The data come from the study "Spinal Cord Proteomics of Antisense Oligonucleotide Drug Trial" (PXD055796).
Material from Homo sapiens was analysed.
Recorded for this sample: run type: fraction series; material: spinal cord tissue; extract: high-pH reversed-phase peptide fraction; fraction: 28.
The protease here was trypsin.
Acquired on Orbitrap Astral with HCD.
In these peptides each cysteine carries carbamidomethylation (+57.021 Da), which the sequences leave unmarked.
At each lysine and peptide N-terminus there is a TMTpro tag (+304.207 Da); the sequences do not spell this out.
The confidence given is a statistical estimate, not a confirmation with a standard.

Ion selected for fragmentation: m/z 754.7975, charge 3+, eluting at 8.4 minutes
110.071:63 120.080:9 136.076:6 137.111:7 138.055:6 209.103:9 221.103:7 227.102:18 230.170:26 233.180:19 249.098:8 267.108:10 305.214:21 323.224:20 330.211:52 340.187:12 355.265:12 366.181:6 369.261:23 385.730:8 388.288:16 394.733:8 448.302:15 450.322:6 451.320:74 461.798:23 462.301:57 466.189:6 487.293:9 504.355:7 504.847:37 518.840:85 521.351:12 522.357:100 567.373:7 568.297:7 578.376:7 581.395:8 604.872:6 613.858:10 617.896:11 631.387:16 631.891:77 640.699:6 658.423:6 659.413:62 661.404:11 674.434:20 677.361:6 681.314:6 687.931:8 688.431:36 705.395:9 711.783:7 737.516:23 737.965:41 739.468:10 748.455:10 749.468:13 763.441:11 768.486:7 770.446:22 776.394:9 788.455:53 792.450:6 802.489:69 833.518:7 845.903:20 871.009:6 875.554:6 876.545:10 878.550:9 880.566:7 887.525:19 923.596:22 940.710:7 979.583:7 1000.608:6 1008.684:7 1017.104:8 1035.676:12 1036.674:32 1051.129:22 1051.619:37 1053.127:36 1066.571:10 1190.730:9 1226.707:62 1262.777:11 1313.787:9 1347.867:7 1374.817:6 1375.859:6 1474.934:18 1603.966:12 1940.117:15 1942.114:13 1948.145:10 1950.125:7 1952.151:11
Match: KWLPELVEHAK (confidence 0.99)
Modified residues: only the fixed ones; Molecular formula: C88[13C]21H175N19[15N]6O25; Monoisotopic mass: 2261.3718 Da; Bond coverage: 10 of 10; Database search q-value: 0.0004; Species: Homo sapiens; Precursor neutral mass: 2261.371 Da; Stretches of unproven order: none
Assigned peaks:
immonium H 110.07
HA internal 209.10
PE internal 227.10
EH-H2O internal 249.10
EH internal 267.11
cleaved tag 305.21
y3++ 330.21
LPE internal 340.19
b1++ 369.26
y4-H2O++ 385.73
y4++ 394.73
y1 451.32
b2++ 462.30
b3++ 518.84
y2 522.36
b4++ 567.37
PELVE internal 568.30
y8++ 613.86
b5++ 631.89
y3 659.41
b6++ 688.43
b1 737.52
b7++ 737.97
y10++ 763.44
y4-H2O 770.45
y4 788.46
b8++ 802.49
b9++ 871.01
y5 887.53
b2 923.60
y6 1000.61
a3 1008.68
b3 1036.67
y8 1226.71
b5 1262.78
a6 1347.87
b6 1375.86
b7 1474.93
b8 1603.97